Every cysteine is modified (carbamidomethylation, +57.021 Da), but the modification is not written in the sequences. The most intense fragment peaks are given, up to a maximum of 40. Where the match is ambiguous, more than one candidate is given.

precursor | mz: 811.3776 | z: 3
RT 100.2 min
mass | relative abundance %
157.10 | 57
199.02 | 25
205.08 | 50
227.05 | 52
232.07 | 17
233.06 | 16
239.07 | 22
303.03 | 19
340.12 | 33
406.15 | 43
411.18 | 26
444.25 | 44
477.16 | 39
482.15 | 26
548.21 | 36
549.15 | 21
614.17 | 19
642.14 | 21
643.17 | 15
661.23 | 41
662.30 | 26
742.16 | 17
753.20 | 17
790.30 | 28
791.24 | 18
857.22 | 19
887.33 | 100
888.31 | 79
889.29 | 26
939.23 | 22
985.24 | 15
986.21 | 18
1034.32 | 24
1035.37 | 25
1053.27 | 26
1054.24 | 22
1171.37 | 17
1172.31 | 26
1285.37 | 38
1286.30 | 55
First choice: TMGEWHDQADNIFPELAACVK
Est. probability: 99%
Modified residues: only the fixed ones
Theoretical neutral mass: 2431.0937 Da
Explained intensity: 46%
Cleavages seen: 13 of 20
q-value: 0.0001
Protein: Conserved structural protein (ORF84, F1D1A6)
Measured neutral mass: 2431.111 Da
Order taken from the database: T1-W5, A9-D10, C19-K21
Peak annotations:
  406.15 y3
  477.16 y4
  239.07 y4 2+
  548.21 y5
  661.23 y6
  790.30 y7
  887.33 y8
  444.25 y8 2+
  1034.32 y9
  303.03 b5 2+
  742.16 b6
  857.22 b7
  985.24 b8
  1171.37 b10
  1285.37 b11
  205.08 a2
  791.24 y7 isotope

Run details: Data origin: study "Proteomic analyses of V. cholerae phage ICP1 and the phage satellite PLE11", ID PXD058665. The study covers Vibrio cholerae O1 biovar El Tor str. N16961 and Vibrio phage ICP1_2006_E. Enzyme used for proteolysis: trypsin. Acquired on Orbitrap Fusion Lumos with HCD. Fragment masses are of low resolution, good to about 0.5 m/z.